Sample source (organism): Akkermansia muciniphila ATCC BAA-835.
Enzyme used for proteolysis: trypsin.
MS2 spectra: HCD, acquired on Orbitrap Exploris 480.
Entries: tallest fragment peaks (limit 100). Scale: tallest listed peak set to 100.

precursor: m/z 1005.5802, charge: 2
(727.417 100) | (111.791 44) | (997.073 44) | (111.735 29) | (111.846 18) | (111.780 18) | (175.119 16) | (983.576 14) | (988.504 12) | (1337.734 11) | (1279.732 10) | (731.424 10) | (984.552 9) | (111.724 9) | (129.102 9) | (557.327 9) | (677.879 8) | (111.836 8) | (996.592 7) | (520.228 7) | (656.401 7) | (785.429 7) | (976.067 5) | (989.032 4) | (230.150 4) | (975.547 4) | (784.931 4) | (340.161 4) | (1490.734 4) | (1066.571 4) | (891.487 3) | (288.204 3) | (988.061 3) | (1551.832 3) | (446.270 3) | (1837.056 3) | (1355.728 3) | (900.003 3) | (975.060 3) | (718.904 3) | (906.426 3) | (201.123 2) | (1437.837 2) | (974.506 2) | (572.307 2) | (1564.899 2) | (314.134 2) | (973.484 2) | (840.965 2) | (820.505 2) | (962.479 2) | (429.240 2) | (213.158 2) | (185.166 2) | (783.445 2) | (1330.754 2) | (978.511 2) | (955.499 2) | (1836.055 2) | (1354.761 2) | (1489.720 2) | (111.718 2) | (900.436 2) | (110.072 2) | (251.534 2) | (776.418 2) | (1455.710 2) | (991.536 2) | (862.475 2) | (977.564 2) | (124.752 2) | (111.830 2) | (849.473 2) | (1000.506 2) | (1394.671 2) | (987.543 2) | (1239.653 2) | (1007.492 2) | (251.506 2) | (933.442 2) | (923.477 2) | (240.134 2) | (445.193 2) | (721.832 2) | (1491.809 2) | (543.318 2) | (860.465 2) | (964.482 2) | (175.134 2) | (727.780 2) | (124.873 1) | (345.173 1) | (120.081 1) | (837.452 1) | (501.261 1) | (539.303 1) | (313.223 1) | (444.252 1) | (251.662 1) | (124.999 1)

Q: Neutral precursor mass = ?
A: 2009.146 Da, calculated as (m/z − 1.00728) × 2.

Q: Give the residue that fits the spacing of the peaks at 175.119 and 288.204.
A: Between the peaks lies a gap of 113.085, matching leucine or isoleucine (L/I), for which the residue mass is 113.084.

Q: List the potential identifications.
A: LVTKDVPIRQEWVGTLR (prob. 0.99)

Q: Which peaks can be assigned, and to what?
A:
727.42,y(12)++
997.07,prec-NH3++
175.12,y(1)
988.50,y(8)
1337.73,y(11)-NH3
1279.73,b(11)
731.42,y(6)
557.33,b(5)
677.88,y(11)++
996.59,prec-H2O++
656.40,b(6)
785.43,y(13)++ iso1
230.15,int. TK
784.93,y(13)++
288.20,y(2)
1551.83,y(13)-NH3
446.27,y(4)
1837.06,b(16) iso1
718.90,y(12)-NH3++
201.12,int. VT
1564.90,b(13)
429.24,y(4)-NH3
213.16,b(2)
185.17,a(2)
1836.06,b(16)
1354.76,y(11)
776.42,y(13)-NH3++
860.47,y(7)

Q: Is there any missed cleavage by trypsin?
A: 2; cleavage was missed after K4 and R9.

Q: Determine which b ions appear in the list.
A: b2, b5, b6, b11, b13 and b16.

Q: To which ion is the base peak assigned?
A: What appears at m/z 727.417 is y(12)++, namely the last 12 residues (VPIRQEWVGTLR), charge 2+.